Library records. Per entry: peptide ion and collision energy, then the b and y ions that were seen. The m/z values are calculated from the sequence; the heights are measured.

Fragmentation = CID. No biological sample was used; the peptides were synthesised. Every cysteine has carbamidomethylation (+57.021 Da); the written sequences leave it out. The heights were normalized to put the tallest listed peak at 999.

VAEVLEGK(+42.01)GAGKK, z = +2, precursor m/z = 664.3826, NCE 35
> <mz>275.208</mz><i>20</i> <y2>
> <mz>300.155</mz><i>330</i> <b3>
> <mz>332.229</mz><i>80</i> <y3>
> <mz>399.224</mz><i>150</i> <b4>
> <mz>403.266</mz><i>50</i> <y4>
> <mz>460.288</mz><i>280</i> <y5>
> <mz>465.274</mz><i>80</i> <y9^2>
> <mz>498.772</mz><i>10</i> <b10^2>
> <mz>512.308</mz><i>80</i> <b5>
> <mz>514.809</mz><i>310</i> <y10^2>
> <mz>527.282</mz><i>20</i> <b11^2>
> <mz>579.330</mz><i>529</i> <y11^2>
> <mz>591.330</mz><i>20</i> <b12^2>
> <mz>614.848</mz><i>410</i> <y12^2>
> <mz>630.393</mz><i>110</i> <y6>
> <mz>641.350</mz><i>120</i> <b6>
> <mz>687.415</mz><i>869</i> <y7>
> <mz>698.372</mz><i>40</i> <b7>
> <mz>816.457</mz><i>879</i> <y8>
> <mz>868.477</mz><i>100</i> <b8>
> <mz>925.499</mz><i>40</i> <b9>
> <mz>929.541</mz><i>999</i> <y9>
> <mz>996.536</mz><i>100</i> <b10>
> <mz>1028.610</mz><i>260</i> <y10>
> <mz>1053.557</mz><i>50</i> <b11>
> <mz>1157.652</mz><i>120</i> <y11>
> <mz>1181.652</mz><i>80</i> <b12>
> <mz>1228.690</mz><i>10</i> <y12>

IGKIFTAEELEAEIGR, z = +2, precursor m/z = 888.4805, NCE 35
> <mz>299.208</mz><i>90</i> <b3>
> <mz>345.224</mz><i>120</i> <y3>
> <mz>412.292</mz><i>320</i> <b4>
> <mz>474.267</mz><i>120</i> <y4>
> <mz>545.304</mz><i>300</i> <y5>
> <mz>559.360</mz><i>210</i> <b5>
> <mz>660.408</mz><i>180</i> <b6>
> <mz>674.347</mz><i>290</i> <y6>
> <mz>731.445</mz><i>230</i> <b7>
> <mz>787.431</mz><i>290</i> <y7>
> <mz>803.428</mz><i>390</i> <y14^2>
> <mz>831.938</mz><i>190</i> <y15^2>
> <mz>860.488</mz><i>140</i> <b8>
> <mz>916.473</mz><i>280</i> <y8>
> <mz>989.530</mz><i>160</i> <b9>
> <mz>1045.516</mz><i>529</i> <y9>
> <mz>1102.614</mz><i>150</i> <b10>
> <mz>1116.553</mz><i>569</i> <y10>
> <mz>1217.601</mz><i>769</i> <y11>
> <mz>1231.657</mz><i>160</i> <b11>
> <mz>1302.694</mz><i>90</i> <b12>
> <mz>1364.669</mz><i>999</i> <y12>
> <mz>1431.737</mz><i>100</i> <b13>
> <mz>1477.753</mz><i>300</i> <y13>
> <mz>1544.821</mz><i>90</i> <b14>
> <mz>1601.842</mz><i>20</i> <b15>

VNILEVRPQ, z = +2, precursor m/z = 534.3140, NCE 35
> <mz>214.119</mz><i>460</i> <b2>
> <mz>244.129</mz><i>350</i> <y2>
> <mz>327.203</mz><i>519</i> <b3>
> <mz>400.230</mz><i>509</i> <y3>
> <mz>412.753</mz><i>90</i> <b7^2>
> <mz>427.758</mz><i>100</i> <y7^2>
> <mz>440.287</mz><i>290</i> <b4>
> <mz>461.279</mz><i>30</i> <b8^2>
> <mz>484.780</mz><i>50</i> <y8^2>
> <mz>499.299</mz><i>669</i> <y4>
> <mz>569.329</mz><i>280</i> <b5>
> <mz>628.341</mz><i>999</i> <y5>
> <mz>668.398</mz><i>210</i> <b6>
> <mz>741.425</mz><i>999</i> <y6>
> <mz>824.499</mz><i>519</i> <b7>
> <mz>854.509</mz><i>350</i> <y7>
> <mz>968.552</mz><i>10</i> <y8>

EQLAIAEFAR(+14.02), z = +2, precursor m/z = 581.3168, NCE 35
> <mz>189.135</mz><i>20</i> <y1>
> <mz>258.108</mz><i>40</i> <b2>
> <mz>260.172</mz><i>40</i> <y2>
> <mz>371.193</mz><i>30</i> <b3>
> <mz>396.224</mz><i>20</i> <y7^2>
> <mz>407.240</mz><i>160</i> <y3>
> <mz>442.230</mz><i>40</i> <b4>
> <mz>452.766</mz><i>40</i> <y8^2>
> <mz>536.283</mz><i>220</i> <y4>
> <mz>555.314</mz><i>100</i> <b5>
> <mz>607.320</mz><i>999</i> <y5>
> <mz>626.351</mz><i>30</i> <b6>
> <mz>720.404</mz><i>380</i> <y6>
> <mz>755.393</mz><i>20</i> <b7>
> <mz>791.441</mz><i>180</i> <y7>
> <mz>904.525</mz><i>120</i> <y8>
> <mz>973.499</mz><i>20</i> <b9>

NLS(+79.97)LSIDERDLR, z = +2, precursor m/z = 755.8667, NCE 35
> <mz>228.134</mz><i>20</i> <b2>
> <mz>288.203</mz><i>999</i> <y2>
> <mz>395.133</mz><i>20</i> <b3>
> <mz>402.204</mz><i>10</i> <y6^2>
> <mz>403.230</mz><i>40</i> <y3>
> <mz>458.746</mz><i>10</i> <y7^2>
> <mz>502.262</mz><i>130</i> <y8^2>
> <mz>508.217</mz><i>20</i> <b4>
> <mz>554.755</mz><i>20</i> <b9^2>
> <mz>559.331</mz><i>440</i> <y4>
> <mz>595.249</mz><i>40</i> <b5>
> <mz>612.269</mz><i>30</i> <b10^2>
> <mz>642.303</mz><i>220</i> <y10^2>
> <mz>668.811</mz><i>60</i> <b11^2>
> <mz>688.374</mz><i>410</i> <y5>
> <mz>698.845</mz><i>889</i> <y11^2>
> <mz>803.401</mz><i>90</i> <y6>
> <mz>823.360</mz><i>60</i> <b7>
> <mz>916.485</mz><i>30</i> <y7>
> <mz>1003.517</mz><i>70</i> <y8>
> <mz>1108.503</mz><i>80</i> <b9>
> <mz>1116.601</mz><i>20</i> <y9>
> <mz>1223.530</mz><i>390</i> <b10>
> <mz>1283.599</mz><i>10</i> <y10>
> <mz>1336.614</mz><i>20</i> <b11>

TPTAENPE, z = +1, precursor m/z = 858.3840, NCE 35
> <mz>245.113</mz><i>30</i> <y2>
> <mz>359.156</mz><i>80</i> <y3>
> <mz>371.193</mz><i>50</i> <b4>
> <mz>500.235</mz><i>200</i> <b5>
> <mz>559.236</mz><i>30</i> <y5>
> <mz>614.278</mz><i>999</i> <b6>
> <mz>660.284</mz><i>20</i> <y6>
> <mz>711.331</mz><i>60</i> <b7>
> <mz>757.336</mz><i>10</i> <y7>

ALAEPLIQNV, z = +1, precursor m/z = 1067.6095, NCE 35
> <mz>360.188</mz><i>20</i> <y3>
> <mz>385.208</mz><i>20</i> <b4>
> <mz>473.272</mz><i>30</i> <y4>
> <mz>482.261</mz><i>20</i> <b5>
> <mz>595.345</mz><i>190</i> <b6>
> <mz>683.409</mz><i>999</i> <y6>
> <mz>708.429</mz><i>579</i> <b7>
> <mz>812.451</mz><i>120</i> <y7>
> <mz>836.488</mz><i>430</i> <b8>
> <mz>883.488</mz><i>70</i> <y8>
> <mz>950.531</mz><i>250</i> <b9>

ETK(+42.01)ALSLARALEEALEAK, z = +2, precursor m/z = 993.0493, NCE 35
> <mz>347.193</mz><i>210</i> <y3>
> <mz>401.203</mz><i>60</i> <b3>
> <mz>460.277</mz><i>240</i> <y4>
> <mz>472.240</mz><i>100</i> <b4>
> <mz>506.793</mz><i>20</i> <b9^2>
> <mz>531.314</mz><i>500</i> <y5>
> <mz>542.311</mz><i>90</i> <b10^2>
> <mz>565.314</mz><i>60</i> <y10^2>
> <mz>585.324</mz><i>90</i> <b5>
> <mz>598.854</mz><i>220</i> <b11^2>
> <mz>600.833</mz><i>20</i> <y11^2>
> <mz>657.375</mz><i>40</i> <y12^2>
> <mz>660.356</mz><i>659</i> <y6>
> <mz>663.375</mz><i>140</i> <b12^2>
> <mz>672.356</mz><i>100</i> <b6>
> <mz>700.891</mz><i>30</i> <y13^2>
> <mz>727.896</mz><i>180</i> <b13^2>
> <mz>757.433</mz><i>130</i> <y14^2>
> <mz>763.415</mz><i>569</i> <b14^2>
> <mz>785.440</mz><i>70</i> <b7>
> <mz>789.399</mz><i>400</i> <y7>
> <mz>792.951</mz><i>150</i> <y15^2>
> <mz>819.957</mz><i>120</i> <b15^2>
> <mz>856.477</mz><i>100</i> <b8>
> <mz>878.004</mz><i>80</i> <y16^2>
> <mz>884.478</mz><i>260</i> <b16^2>
> <mz>902.483</mz><i>280</i> <y8>
> <mz>919.997</mz><i>140</i> <b17^2>
> <mz>928.528</mz><i>879</i> <y17^2>
> <mz>973.520</mz><i>270</i> <y9>
> <mz>1012.579</mz><i>340</i> <b9>
> <mz>1083.616</mz><i>240</i> <b10>
> <mz>1129.621</mz><i>220</i> <y10>
> <mz>1196.700</mz><i>779</i> <b11>
> <mz>1200.658</mz><i>270</i> <y11>
> <mz>1313.742</mz><i>110</i> <y12>
> <mz>1325.742</mz><i>999</i> <b12>
> <mz>1400.774</mz><i>430</i> <y13>
> <mz>1454.785</mz><i>789</i> <b13>
> <mz>1513.858</mz><i>150</i> <y14>
> <mz>1525.822</mz><i>509</i> <b14>
> <mz>1584.896</mz><i>90</i> <y15>
> <mz>1638.906</mz><i>639</i> <b15>
> <mz>1767.949</mz><i>829</i> <b16>
> <mz>1838.986</mz><i>280</i> <b17>
> <mz>1856.049</mz><i>10</i> <y17>

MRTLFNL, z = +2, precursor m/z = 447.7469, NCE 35
> <mz>132.102</mz><i>110</i> <y1>
> <mz>246.145</mz><i>470</i> <y2>
> <mz>288.149</mz><i>160</i> <b2>
> <mz>325.178</mz><i>20</i> <b5^2>
> <mz>382.227</mz><i>829</i> <y6^2>
> <mz>389.197</mz><i>40</i> <b3>
> <mz>393.213</mz><i>340</i> <y3>
> <mz>502.281</mz><i>490</i> <b4>
> <mz>506.297</mz><i>20</i> <y4>
> <mz>607.345</mz><i>160</i> <y5>
> <mz>649.349</mz><i>859</i> <b5>
> <mz>763.392</mz><i>999</i> <b6>

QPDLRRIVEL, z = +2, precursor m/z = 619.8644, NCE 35
> <mz>261.145</mz><i>94</i> <y2>
> <mz>360.213</mz><i>94</i> <y3>
> <mz>393.253</mz><i>94</i> <y6^2>
> <mz>449.795</mz><i>624</i> <y7^2>
> <mz>489.796</mz><i>125</i> <b8^2>
> <mz>507.309</mz><i>656</i> <y8^2>
> <mz>554.317</mz><i>624</i> <b9^2>
> <mz>555.835</mz><i>125</i> <y9^2>
> <mz>610.331</mz><i>999</i> <b5>
> <mz>629.398</mz><i>31</i> <y5>
> <mz>898.583</mz><i>62</i> <y7>

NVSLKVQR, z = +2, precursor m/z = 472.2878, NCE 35
> <mz>175.119</mz><i>50</i> <y1>
> <mz>214.119</mz><i>240</i> <b2>
> <mz>265.674</mz><i>20</i> <y4^2>
> <mz>301.151</mz><i>50</i> <b3>
> <mz>303.178</mz><i>80</i> <y2>
> <mz>322.216</mz><i>10</i> <y5^2>
> <mz>365.732</mz><i>729</i> <y6^2>
> <mz>402.246</mz><i>250</i> <y3>
> <mz>414.235</mz><i>20</i> <b4>
> <mz>415.266</mz><i>140</i> <y7^2>
> <mz>530.341</mz><i>290</i> <y4>
> <mz>542.330</mz><i>10</i> <b5>
> <mz>641.398</mz><i>40</i> <b6>
> <mz>643.425</mz><i>210</i> <y5>
> <mz>730.457</mz><i>999</i> <y6>
> <mz>769.457</mz><i>30</i> <b7>

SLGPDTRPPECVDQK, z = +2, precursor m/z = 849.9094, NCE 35
> <mz>258.145</mz><i>160</i> <b3>
> <mz>275.171</mz><i>130</i> <y2>
> <mz>355.198</mz><i>20</i> <b4>
> <mz>390.198</mz><i>50</i> <y3>
> <mz>470.225</mz><i>100</i> <b5>
> <mz>486.726</mz><i>20</i> <y8^2>
> <mz>489.267</mz><i>20</i> <y4>
> <mz>564.777</mz><i>10</i> <y9^2>
> <mz>571.272</mz><i>20</i> <b6>
> <mz>605.780</mz><i>30</i> <b11^2>
> <mz>615.301</mz><i>370</i> <y10^2>
> <mz>649.297</mz><i>100</i> <y5>
> <mz>655.314</mz><i>30</i> <b12^2>
> <mz>672.814</mz><i>20</i> <y11^2>
> <mz>712.827</mz><i>60</i> <b13^2>
> <mz>721.341</mz><i>130</i> <y12^2>
> <mz>727.373</mz><i>480</i> <b7>
> <mz>749.851</mz><i>569</i> <y13^2>
> <mz>776.857</mz><i>100</i> <b14^2>
> <mz>778.340</mz><i>30</i> <y6>
> <mz>806.393</mz><i>80</i> <y14^2>
> <mz>824.426</mz><i>30</i> <b8>
> <mz>875.393</mz><i>20</i> <y7>
> <mz>921.479</mz><i>10</i> <b9>
> <mz>972.445</mz><i>440</i> <y8>
> <mz>1050.521</mz><i>170</i> <b10>
> <mz>1128.547</mz><i>60</i> <y9>
> <mz>1210.552</mz><i>40</i> <b11>
> <mz>1229.594</mz><i>420</i> <y10>
> <mz>1309.620</mz><i>160</i> <b12>
> <mz>1424.647</mz><i>999</i> <b13>
> <mz>1441.674</mz><i>10</i> <y12>
> <mz>1498.695</mz><i>30</i> <y13>
> <mz>1552.706</mz><i>80</i> <b14>

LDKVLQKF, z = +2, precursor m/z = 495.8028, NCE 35
> <mz>166.086</mz><i>240</i> <y1>
> <mz>229.118</mz><i>100</i> <b2>
> <mz>268.166</mz><i>20</i> <y4^2>
> <mz>285.186</mz><i>20</i> <b5^2>
> <mz>294.181</mz><i>280</i> <y2>
> <mz>349.216</mz><i>40</i> <b6^2>
> <mz>357.213</mz><i>120</i> <b3>
> <mz>381.747</mz><i>999</i> <y6^2>
> <mz>413.263</mz><i>509</i> <b7^2>
> <mz>422.240</mz><i>519</i> <y3>
> <mz>439.261</mz><i>320</i> <y7^2>
> <mz>456.282</mz><i>490</i> <b4>
> <mz>535.324</mz><i>360</i> <y4>
> <mz>569.366</mz><i>220</i> <b5>
> <mz>634.392</mz><i>360</i> <y5>
> <mz>697.424</mz><i>390</i> <b6>
> <mz>762.487</mz><i>200</i> <y6>
> <mz>825.519</mz><i>270</i> <b7>
> <mz>877.514</mz><i>100</i> <y7>